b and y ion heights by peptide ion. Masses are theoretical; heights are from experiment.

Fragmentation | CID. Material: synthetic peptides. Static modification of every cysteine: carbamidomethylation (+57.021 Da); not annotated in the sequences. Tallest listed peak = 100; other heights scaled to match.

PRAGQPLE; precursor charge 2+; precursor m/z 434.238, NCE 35
148.0604	8	y1
254.1611	4	b2
255.6428	1	b5^2+
261.1445	2	y2
304.1692	64	b6^2+
325.1983	2	b3
358.1973	46	y3
360.7112	100	b7^2+
382.2197	2	b4
385.7114	2	y7^2+
510.2783	65	b5
614.3144	1	y6
720.4152	25	b7

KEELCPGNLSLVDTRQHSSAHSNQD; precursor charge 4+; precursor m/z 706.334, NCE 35
258.1448	2	b2
262.1034	6	y2
300.6223	1	y5^2+
328.1373	2	y9^3+
330.6547	2	b5^2+
370.8235	2	y10^3+
387.1874	2	b3
407.6918	3	b7^2+
423.1729	1	y8^2+
456.5397	5	y12^3+
463.1783	5	y4
464.7133	7	b8^2+
491.7023	2	y9^2+
494.8820	2	y13^3+
500.2715	8	b4
521.2553	28	b9^2+
527.9048	2	y14^3+
555.7316	9	y10^2+
564.7713	11	b10^2+
565.5995	14	y15^3+
571.6260	4	b15^3+
594.6102	14	y16^3+
600.2372	15	y5
614.3123	5	b16^3+
621.3134	5	b11^2+
632.3049	12	y17^3+
633.7822	23	y11^2+
660.3021	45	b5
670.3192	11	y18^3+
671.2744	10	y6
684.3060	44	y12^2+
689.0092	27	b18^3+
718.0199	1	b19^3+
721.6773	16	y20^3+
728.3610	3	b13^2+
741.8195	38	y13^2+
757.3549	2	b6
758.3064	7	y7
775.0209	9	y21^3+
787.3853	22	b21^3+
791.3536	64	y14^2+
812.7155	6	y22^3+
814.3763	7	b7
816.3959	8	b22^3+
845.3384	11	y8
847.8957	68	y15^2+
854.4102	24	b23^3+
855.7297	7	y23^3+
891.4117	100	y16^2+
897.0964	15	b24^3+
898.7440	22	y24^3+
920.9647	3	b16^2+
928.4193	27	b8
947.9537	22	y17^2+
982.3973	5	y9
989.4942	3	b17^2+
1004.9752	12	y18^2+
1033.0103	1	b18^2+
1033.4860	2	y19^2+
1041.5034	7	b9
1082.0123	10	y20^2+
1110.4559	5	y10
1112.0448	5	b20^2+
1128.5354	3	b10
1180.5742	1	b21^2+
1218.5697	2	y22^2+
1241.6195	2	b11
1455.7148	2	b13

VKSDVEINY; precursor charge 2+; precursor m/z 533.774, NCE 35
182.0812	38	y1
215.6185	9	b4^2+
228.1707	19	b2
296.1241	69	y2
315.2027	2	b3
386.2160	7	b7^2+
409.2082	19	y3
430.2296	28	b4
443.2375	25	b8^2+
484.2402	1	y8^2+
538.2507	2	y4
637.3192	6	y5
658.3406	40	b6
771.4247	100	b7
839.3781	21	y7
885.4677	79	b8
967.4731	2	y8

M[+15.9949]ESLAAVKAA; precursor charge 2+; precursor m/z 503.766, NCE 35
161.0921	6	y2
277.0853	23	b2
289.1870	68	y3
322.2105	6	y7^2+
364.1173	12	b3
365.7265	5	y8^2+
388.2554	26	y4
423.7231	9	b8^2+
430.2478	51	y9^2+
459.2926	100	y5
477.2014	17	b4
530.3297	37	y6
548.2385	12	b5
619.2756	15	b6
643.4138	17	y7
718.3440	55	b7
730.4457	28	y8
846.4390	14	b8
859.4883	5	y9

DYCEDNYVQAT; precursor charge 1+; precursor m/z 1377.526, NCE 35
568.1708	3	b4
683.1978	2	b5
797.2407	3	b6
810.3629	1	y7
960.3040	35	b7
1059.3724	56	b8
1099.4360	4	y9
1187.4310	31	b9
1258.4681	100	b10
1262.4994	3	y10